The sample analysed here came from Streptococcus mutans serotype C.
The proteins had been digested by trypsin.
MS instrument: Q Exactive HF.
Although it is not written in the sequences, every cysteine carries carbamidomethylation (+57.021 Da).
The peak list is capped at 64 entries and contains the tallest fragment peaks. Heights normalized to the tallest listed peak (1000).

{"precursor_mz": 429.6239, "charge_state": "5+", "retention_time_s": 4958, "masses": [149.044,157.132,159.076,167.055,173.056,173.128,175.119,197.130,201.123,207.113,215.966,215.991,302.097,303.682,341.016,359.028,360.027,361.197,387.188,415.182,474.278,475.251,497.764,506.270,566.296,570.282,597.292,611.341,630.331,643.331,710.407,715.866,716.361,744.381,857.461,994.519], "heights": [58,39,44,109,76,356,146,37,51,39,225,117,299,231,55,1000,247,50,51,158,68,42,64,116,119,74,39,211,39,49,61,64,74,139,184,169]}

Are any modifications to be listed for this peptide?
Yes - deamidation on N1.

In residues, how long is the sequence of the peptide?
19 residues long.

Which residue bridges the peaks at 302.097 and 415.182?
The residue matching the gap of 113.085 is leucine or isoleucine (L/I), residue mass 113.084.

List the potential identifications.
1. N(+0.98)GEIVTVDAIHHLTHSMLR (98%)

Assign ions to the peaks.
302.097 b3
857.461 y7
994.519 y8
415.182 b4
175.119 y1
744.381 y6
566.296 y9++
506.270 y4
173.056 b2
716.361 y12++ iso1
497.764 y8++
715.866 y12++
387.188 a4
643.331 y5
597.292 b6-H2O

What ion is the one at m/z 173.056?
The peak at m/z 173.056 is b2: the first 2 residues (NG), charge 1+.

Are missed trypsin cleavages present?
None present.

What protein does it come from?
ABC transporter ATP-binding protein (IGS65_002910, A0AAX1K4M4), residues 209 to 227.

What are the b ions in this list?
b2, b3 and b4.